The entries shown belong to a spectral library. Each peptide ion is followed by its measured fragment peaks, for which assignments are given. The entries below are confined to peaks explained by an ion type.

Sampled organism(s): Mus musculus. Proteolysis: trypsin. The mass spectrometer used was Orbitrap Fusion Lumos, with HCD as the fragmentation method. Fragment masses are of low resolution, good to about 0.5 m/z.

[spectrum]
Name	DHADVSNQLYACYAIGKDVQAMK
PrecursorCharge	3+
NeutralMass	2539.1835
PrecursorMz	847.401
        mz  abundance        ion
================================
     129.1        118      y1-18
     136.1        360     imm. Y
     147.1        155         y1
     225.1        129         a2
     253.1       1000         b2
     278.2        135         y2
     324.2        360         b3
     349.3        104         y3
     434.3        152       b8^2
     439.2        371         b4
     477.3         80         y4
     490.7        154       b9^2
     495.4         95       y9^2
     531.0         79      y10^2
     538.3        274         b5
     539.2         95     b5 M+1
     572.4        194      b10^2
     576.4        120         y5
     607.7        113      b11^2
     625.4         95         b6
     659.5        161      b12^2
     664.1         85      y12^2
     691.4        131         y6
     699.5         77      y13^2
     740.6         98      b13^2
     780.9        134      y14^2
     809.5        351      y22^3
     841.5        467 precursor-18^3
     876.5        507         y8
     980.4        265         b9
     981.4        152     b9 M+1
     989.5        244         y9
     990.6        157     y9 M+1
    1002.2        544      y18^2
    1051.7        271      y19^2
    1060.6        191        y10
    1109.3        523      y20^2
    1143.6        138        b10
    1144.7        988      y21^2
    1223.6        128        y11
    1224.7         90    y11 M+1
    1317.5        126        b12
    1318.5         94    b12 M+1
    1326.6        172        y12
    1327.7         88    y12 M+1
    1397.7        185        y13
    1398.7        118    y13 M+1
    1560.7        120        y14
    1561.8         85    y14 M+1
Match confidence: high